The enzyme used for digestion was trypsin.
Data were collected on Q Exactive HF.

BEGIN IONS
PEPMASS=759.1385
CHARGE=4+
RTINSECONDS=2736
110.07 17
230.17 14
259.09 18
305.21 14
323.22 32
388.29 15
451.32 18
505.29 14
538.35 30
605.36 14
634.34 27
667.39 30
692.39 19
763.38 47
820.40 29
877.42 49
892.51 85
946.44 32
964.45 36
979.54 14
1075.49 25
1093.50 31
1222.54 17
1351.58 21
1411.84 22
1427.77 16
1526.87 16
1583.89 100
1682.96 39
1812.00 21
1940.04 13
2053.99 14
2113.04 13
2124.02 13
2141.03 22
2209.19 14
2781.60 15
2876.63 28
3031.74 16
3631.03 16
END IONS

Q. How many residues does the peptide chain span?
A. A total of 20 residues.

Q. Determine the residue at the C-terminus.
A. That is lysine (K).

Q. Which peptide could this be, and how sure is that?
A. {"(tmtpro)-AEEEGGSEEEVGDK(tmtpro)SPQESK(tmtpro)": 0.99}

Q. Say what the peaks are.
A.
m/z 259.09: EE internal
m/z 305.21: cleaved tag
m/z 451.32: y1
m/z 505.29: b2
m/z 538.35: y2
m/z 605.36: GDK(tmtpro) internal
m/z 634.34: b3
m/z 667.39: y3
m/z 692.39: GDK(tmtpro)S internal
m/z 763.38: b4
m/z 820.40: b5
m/z 877.42: b6
m/z 892.51: y5
m/z 946.44: b7-H2O
m/z 964.45: b7
m/z 979.54: y6
m/z 1075.49: b8-H2O
m/z 1093.50: b8
m/z 1222.54: b9
m/z 1351.58: b10
m/z 1411.84: y7
m/z 1526.87: y8
m/z 1583.89: y9
m/z 1682.96: y10
m/z 1812.00: y11
m/z 2124.02: b15-H2O